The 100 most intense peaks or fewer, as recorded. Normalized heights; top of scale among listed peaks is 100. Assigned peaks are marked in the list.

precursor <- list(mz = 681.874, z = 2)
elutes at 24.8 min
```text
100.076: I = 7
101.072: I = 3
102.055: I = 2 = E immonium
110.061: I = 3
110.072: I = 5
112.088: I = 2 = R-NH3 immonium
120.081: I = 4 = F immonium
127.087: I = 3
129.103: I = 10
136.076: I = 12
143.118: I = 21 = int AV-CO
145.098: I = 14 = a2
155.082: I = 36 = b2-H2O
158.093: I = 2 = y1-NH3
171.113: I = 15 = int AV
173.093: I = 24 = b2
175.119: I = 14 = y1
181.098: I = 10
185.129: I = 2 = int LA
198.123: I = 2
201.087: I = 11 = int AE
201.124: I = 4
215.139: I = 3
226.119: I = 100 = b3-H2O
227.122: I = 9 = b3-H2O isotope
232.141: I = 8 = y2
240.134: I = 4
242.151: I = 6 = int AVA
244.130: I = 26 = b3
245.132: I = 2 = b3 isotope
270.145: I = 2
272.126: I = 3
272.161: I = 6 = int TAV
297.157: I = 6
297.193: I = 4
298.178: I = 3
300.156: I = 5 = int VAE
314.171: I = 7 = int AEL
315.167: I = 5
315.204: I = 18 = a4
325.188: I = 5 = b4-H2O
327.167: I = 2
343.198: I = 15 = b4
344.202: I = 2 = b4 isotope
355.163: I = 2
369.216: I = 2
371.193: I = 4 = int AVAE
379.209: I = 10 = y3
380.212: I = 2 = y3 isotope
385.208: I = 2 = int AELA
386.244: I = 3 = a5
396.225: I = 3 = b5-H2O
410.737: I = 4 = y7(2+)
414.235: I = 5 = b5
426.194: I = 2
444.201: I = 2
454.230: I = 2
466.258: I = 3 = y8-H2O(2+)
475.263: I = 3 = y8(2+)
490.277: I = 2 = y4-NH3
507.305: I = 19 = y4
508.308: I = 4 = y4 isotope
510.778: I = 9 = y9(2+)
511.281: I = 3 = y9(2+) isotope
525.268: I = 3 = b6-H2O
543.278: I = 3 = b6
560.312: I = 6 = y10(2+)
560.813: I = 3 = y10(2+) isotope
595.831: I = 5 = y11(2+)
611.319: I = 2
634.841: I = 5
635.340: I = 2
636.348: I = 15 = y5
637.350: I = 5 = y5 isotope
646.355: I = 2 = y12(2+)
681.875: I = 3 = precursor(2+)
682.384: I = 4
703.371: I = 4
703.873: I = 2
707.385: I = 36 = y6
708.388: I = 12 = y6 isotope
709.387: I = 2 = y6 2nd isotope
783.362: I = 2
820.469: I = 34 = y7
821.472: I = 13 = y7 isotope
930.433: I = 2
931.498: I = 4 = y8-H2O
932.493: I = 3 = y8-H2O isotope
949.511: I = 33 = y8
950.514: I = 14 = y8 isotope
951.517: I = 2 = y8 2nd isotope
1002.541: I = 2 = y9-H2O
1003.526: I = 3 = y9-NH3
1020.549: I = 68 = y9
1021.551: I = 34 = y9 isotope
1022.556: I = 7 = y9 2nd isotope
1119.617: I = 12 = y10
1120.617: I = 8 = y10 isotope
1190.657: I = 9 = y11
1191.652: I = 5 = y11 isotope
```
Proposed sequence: ATAVAELAEKFGR
Confidence in the match: 99%
Competing matches: nothing close
Modified residues: none
Monoisotopic mass: 1361.7303 Da
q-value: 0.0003
Taxon: Nitrospira moscoviensis
Residues whose order the peaks leave open: none

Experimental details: The biological source of the sample is Nitrospira moscoviensis. Recorded for this sample: strain: M-1; genome: NZ_CP011801.1; material: cells; medium: NOB mineral salts medium with nitrite; setting: membrane bioreactor, steady state; extract: membrane protein fraction (DDM solubilised). Digestion of the proteins employed trypsin. What were the spectra measured on? Q Exactive.